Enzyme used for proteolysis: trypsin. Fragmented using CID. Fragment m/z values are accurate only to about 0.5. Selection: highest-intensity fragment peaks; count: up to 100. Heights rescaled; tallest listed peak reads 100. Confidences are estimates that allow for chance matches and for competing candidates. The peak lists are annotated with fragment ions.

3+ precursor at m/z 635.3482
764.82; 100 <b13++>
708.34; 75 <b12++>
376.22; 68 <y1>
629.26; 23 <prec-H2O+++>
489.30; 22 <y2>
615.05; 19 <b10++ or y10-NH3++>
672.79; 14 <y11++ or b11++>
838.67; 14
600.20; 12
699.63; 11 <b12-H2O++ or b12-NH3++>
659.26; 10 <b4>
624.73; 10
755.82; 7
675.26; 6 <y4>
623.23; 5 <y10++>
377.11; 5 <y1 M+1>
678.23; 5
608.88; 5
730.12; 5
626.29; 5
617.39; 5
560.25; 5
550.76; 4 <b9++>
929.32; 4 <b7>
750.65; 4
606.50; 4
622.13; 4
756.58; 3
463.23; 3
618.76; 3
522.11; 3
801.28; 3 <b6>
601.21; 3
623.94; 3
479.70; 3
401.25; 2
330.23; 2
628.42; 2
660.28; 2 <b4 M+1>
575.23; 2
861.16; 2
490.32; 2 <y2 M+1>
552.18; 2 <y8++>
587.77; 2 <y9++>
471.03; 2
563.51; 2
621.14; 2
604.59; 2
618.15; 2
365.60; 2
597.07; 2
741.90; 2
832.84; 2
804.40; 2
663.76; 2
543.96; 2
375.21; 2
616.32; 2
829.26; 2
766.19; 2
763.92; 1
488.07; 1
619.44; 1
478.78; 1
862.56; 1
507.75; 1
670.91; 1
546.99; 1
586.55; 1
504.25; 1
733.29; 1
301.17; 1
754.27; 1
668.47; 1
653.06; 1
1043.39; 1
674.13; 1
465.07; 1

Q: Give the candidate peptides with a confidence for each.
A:
1) [TMT6plex]-LGC[Carbamidomethyl]VAAQNGEDAIK[TMT6plex], 99%

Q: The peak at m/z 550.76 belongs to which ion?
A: The ion b9++ gives the peak at m/z 550.76; it corresponds to the first 9 residues (LGCVAAQNG), charge 2+.

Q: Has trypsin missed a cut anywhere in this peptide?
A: No missed sites.